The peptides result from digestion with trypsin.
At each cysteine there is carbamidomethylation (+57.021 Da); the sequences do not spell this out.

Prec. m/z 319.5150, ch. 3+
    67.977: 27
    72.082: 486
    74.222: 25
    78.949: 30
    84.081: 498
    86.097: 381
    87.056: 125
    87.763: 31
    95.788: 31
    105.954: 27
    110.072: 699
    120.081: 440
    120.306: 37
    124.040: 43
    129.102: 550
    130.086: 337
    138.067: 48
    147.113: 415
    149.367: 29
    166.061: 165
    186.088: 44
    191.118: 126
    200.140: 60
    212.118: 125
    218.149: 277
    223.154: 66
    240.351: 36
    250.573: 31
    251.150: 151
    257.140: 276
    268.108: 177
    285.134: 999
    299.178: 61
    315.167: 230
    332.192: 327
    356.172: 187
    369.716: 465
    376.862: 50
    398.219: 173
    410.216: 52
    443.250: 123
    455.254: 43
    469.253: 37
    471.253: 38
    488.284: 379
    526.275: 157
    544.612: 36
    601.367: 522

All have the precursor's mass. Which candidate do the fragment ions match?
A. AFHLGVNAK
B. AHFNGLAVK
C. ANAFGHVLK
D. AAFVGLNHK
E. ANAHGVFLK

A.

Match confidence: 99%
Peak annotations: {"147.113": "y1", "218.149": "y2", "332.192": "y3", "488.284": "y5", "601.367": "y6", "369.716": "y7²⁺", "443.250": "y8²⁺", "356.172": "b3", "469.253": "b4", "526.275": "b5", "129.102": "y1-H2O", "130.086": "y1-NH3", "200.140": "y2-H2O", "315.167": "y3-NH3", "471.253": "y5-NH3", "191.118": "a2", "186.088": "int. NA", "223.154": "int. HL-CO", "251.150": "int. HL", "257.140": "int. FH-CO", "285.134": "int. FH", "398.219": "int. FHL", "72.082": "imm(V)", "84.081": "imm(K-NH3)", "86.097": "imm(L/I)", "87.056": "imm(N)", "110.072": "imm(H)", "120.081": "imm(F)"}